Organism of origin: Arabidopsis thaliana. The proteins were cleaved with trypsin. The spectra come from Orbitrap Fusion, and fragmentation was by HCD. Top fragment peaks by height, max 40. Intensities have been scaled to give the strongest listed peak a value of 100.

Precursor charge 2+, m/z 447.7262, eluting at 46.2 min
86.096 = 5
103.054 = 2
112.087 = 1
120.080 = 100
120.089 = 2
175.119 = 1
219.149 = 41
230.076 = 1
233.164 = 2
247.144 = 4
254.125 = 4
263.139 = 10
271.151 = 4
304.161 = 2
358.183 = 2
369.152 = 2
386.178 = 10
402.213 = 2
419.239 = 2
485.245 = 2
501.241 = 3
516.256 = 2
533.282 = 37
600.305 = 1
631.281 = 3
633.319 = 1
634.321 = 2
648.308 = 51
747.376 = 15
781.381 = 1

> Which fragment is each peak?
imm(R-NH3) = 112.09; imm(F) = 120.08; a2+ = 219.15; internal DN = 230.08; b2+ = 247.14; y2+ = 263.14; internal NR = 271.15; internal DNR = 386.18; y3-NH3+ = 402.21; y3+ = 419.24; internal VDNR = 485.25; y4-NH3+ = 516.26; y4+ = 533.28; y5-NH3+ = 631.28; y5+ = 648.31; y6+ = 747.38

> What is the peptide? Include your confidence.
FVDNRPF
Estimated probability: 0.99
Lower-ranked matches: none in contention

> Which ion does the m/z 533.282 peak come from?
mz=533.282; ion=y4+; description=the last 4 residues (NRPF), charge 1+

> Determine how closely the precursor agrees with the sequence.
theoretical_mz=447.7271; error=-1.9 ppm.

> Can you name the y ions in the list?
y2, y3, y4, y5 and y6.